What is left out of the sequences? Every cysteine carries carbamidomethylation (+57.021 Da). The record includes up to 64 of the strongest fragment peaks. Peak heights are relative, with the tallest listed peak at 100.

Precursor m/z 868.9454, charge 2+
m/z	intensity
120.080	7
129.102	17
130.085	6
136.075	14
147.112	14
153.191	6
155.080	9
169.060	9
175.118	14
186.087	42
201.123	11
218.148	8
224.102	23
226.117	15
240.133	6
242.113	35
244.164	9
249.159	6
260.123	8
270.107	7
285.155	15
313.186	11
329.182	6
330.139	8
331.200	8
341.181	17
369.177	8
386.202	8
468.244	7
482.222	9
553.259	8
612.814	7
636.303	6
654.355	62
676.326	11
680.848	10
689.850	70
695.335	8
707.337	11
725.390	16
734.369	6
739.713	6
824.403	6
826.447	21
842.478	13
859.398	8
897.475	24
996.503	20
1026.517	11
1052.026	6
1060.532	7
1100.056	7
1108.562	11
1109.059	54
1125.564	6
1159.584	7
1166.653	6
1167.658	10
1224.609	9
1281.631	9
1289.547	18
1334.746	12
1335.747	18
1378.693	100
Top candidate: ATSVPGPTQ(deam)ATAPPEVGR
Match probability: 0.99
Modifications: deamidation on Q9 | Error: +1.2 ppm | Matched intensity: 45% | Backbone bonds with an ion: 10 of 17 | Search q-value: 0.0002 | Protein: Protein bassoon (Bsn, O88737) | Measured neutral mass: 1735.876 Da | Order not fixed by the main ion series: A1-S3, P7-T8, P13-G17
Matched peaks: 175.118 is y1+; 654.355 is y6+; 725.390 is y7+; 826.447 is y8+; 897.475 is y9+; 1026.517 is y10+; 1224.609 is y12+; 612.814 is y12++; 1281.631 is y13+; 1378.693 is y14+; 689.850 is y14++; 260.123 is b3+; 680.848 is y14-H2O++; 155.080 is b2-H2O+; 242.113 is b3-H2O+; 341.181 is b4-H2O+; 482.222 is int PGPTQ(deam); 553.259 is int PGPTQ(deam)A

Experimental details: The analysed material came from Mus musculus. Sample conditions: genotype: wild type. The digestion used trypsin. Spectra from Q Exactive Plus, fragmentation method HCD.